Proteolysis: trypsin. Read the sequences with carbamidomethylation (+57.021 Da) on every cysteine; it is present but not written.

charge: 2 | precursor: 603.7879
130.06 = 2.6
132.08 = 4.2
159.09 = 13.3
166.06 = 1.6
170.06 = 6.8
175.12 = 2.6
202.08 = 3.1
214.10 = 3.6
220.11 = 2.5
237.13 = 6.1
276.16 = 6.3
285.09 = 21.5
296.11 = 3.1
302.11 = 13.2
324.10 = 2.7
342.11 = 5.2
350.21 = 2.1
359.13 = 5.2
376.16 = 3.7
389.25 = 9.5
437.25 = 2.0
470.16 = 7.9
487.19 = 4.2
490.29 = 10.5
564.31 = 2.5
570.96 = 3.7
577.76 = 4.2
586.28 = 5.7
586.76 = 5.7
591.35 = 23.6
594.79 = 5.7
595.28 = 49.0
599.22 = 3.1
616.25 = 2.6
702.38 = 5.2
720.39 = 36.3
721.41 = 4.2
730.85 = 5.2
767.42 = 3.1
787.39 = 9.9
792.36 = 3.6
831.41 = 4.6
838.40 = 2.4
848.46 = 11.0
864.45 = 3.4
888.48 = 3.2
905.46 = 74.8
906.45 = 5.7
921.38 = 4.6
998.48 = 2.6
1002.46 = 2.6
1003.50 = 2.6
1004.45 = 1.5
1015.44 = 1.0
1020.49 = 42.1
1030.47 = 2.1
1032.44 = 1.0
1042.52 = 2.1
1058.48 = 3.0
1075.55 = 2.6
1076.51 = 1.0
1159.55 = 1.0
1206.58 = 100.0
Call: WDGQETTLTR
Estimated probability: 0.99
Modifications: none; Error: -5.3 ppm; Explained intensity: 74%; Cleavages seen: 9 of 9; Residues whose order the peaks leave open: none
Fragment matches:
y1	175.12
y2	276.16
y3	389.25
y4	490.29
y5	591.35
y6	720.39
y7	848.46
y8	905.46
y9	1020.49
b2	302.11
b3	359.13
b4	487.19
b5	616.25
b9	1032.44
y6-H2O	702.38
y7-NH3	831.41
y9-H2O	1002.46
y9-NH3	1003.50
b4-NH3	470.16
b5-NH3	599.22
b9-NH3	1015.44
prec-H2O²⁺	594.79
prec-NH3²⁺	595.28
prec	1206.58
imm. W	159.09